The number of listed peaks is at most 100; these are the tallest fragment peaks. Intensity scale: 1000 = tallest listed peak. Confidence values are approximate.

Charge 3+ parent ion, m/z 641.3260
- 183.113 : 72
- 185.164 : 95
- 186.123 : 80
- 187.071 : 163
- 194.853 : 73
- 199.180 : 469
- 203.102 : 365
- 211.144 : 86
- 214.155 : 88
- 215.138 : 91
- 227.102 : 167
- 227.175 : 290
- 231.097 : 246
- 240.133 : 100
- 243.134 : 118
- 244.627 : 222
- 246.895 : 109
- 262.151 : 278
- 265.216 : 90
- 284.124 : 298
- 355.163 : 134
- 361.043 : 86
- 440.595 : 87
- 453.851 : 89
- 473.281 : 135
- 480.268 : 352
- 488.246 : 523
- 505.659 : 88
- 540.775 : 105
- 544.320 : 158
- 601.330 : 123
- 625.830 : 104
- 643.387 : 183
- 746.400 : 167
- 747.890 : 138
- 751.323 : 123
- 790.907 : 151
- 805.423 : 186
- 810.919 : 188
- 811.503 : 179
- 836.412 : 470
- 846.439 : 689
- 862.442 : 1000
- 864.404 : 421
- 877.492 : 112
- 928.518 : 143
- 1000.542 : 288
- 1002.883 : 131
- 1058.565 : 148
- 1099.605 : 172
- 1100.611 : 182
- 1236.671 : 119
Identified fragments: -
Top candidate: unknown

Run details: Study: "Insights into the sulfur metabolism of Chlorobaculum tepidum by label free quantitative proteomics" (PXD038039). The sample was obtained from Chlorobaculum tepidum TLS. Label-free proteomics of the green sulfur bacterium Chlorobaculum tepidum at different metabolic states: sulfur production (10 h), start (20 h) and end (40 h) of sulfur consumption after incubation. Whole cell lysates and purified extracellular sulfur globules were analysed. Experimental condition: material: whole cell lysate; time: 40 hours post incubation. Proteins were cut into peptides with trypsin. Peptides were fragmented with HCD.